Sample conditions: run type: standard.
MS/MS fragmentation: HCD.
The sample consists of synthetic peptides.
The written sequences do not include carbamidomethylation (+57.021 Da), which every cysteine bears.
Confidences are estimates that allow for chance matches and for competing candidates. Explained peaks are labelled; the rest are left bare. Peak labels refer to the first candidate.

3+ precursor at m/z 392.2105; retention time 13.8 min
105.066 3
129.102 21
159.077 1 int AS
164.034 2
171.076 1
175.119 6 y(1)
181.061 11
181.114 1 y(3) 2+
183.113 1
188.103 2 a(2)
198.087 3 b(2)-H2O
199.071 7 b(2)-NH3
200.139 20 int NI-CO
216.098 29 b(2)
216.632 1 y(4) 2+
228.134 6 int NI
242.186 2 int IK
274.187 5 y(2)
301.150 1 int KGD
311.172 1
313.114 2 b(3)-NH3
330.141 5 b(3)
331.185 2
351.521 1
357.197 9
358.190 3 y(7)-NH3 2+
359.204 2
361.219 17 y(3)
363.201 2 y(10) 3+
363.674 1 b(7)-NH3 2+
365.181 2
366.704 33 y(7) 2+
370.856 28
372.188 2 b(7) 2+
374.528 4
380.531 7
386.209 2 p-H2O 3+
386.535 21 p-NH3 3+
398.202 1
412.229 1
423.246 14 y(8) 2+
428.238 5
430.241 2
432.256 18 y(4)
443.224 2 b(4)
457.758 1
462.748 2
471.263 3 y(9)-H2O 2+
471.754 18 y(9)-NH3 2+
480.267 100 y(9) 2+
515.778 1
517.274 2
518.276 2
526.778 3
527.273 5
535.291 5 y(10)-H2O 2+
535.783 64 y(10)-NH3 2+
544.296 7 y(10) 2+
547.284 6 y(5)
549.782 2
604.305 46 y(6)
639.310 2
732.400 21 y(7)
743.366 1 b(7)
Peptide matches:
#1 SQNIKGDASVR (confidence 99%)
Modified residues: none
Formula: C47H83N17O18
Intensity explained: 79%
Cleavages seen: 10 of 10
Observed mass: 1173.610 Da
Residues the ladder does not order: none